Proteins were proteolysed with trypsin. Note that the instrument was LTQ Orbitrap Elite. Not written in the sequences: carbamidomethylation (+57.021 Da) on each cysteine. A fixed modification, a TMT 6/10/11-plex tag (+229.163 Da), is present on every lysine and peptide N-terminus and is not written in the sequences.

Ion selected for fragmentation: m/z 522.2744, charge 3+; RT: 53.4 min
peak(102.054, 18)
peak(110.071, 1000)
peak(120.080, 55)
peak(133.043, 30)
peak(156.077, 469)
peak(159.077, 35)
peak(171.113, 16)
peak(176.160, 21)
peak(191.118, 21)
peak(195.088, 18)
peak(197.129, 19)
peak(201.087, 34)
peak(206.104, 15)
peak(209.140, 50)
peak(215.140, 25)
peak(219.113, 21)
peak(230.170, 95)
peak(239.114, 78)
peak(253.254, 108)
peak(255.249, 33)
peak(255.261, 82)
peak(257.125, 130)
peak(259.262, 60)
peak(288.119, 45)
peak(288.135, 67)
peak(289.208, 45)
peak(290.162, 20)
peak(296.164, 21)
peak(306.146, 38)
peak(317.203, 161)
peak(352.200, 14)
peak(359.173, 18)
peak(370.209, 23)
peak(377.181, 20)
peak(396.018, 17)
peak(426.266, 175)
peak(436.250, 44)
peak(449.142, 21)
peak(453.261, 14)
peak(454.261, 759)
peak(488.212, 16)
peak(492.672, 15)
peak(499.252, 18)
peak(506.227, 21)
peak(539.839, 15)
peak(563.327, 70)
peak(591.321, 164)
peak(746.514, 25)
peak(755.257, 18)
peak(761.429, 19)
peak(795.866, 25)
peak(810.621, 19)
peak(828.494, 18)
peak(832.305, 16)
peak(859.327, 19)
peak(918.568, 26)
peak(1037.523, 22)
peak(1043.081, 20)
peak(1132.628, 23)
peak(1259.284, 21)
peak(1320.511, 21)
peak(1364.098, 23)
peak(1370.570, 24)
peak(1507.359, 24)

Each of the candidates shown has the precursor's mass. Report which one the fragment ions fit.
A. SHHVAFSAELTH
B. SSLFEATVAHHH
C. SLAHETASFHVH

Answer: A (SHHVAFSAELTH).

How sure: secure, 99%
Fragment assignments: [(102.05, "E immonium"), (110.07, "H immonium"), (120.08, "F immonium"), (156.08, "y1"), (159.08, "internal SA"), (171.11, "internal VA"), (191.12, "internal AF-CO"), (197.13, "internal LT-H2O"), (201.09, "internal AE"), (215.14, "internal LT"), (219.11, "internal AF"), (230.17, "cleaved tag"), (239.11, "y2-H2O"), (257.13, "y2"), (288.12, "internal SAE"), (288.14, "internal AFS-H2O"), (289.21, "a1"), (296.16, "b3 2+"), (306.15, "internal AFS"), (317.20, "b1"), (352.20, "y3-H2O"), (370.21, "y3"), (377.18, "internal AFSA"), (426.27, "a2"), (436.25, "b2-H2O"), (454.26, "b2"), (499.25, "y4"), (563.33, "a3"), (591.32, "b3"), (761.43, "b5")]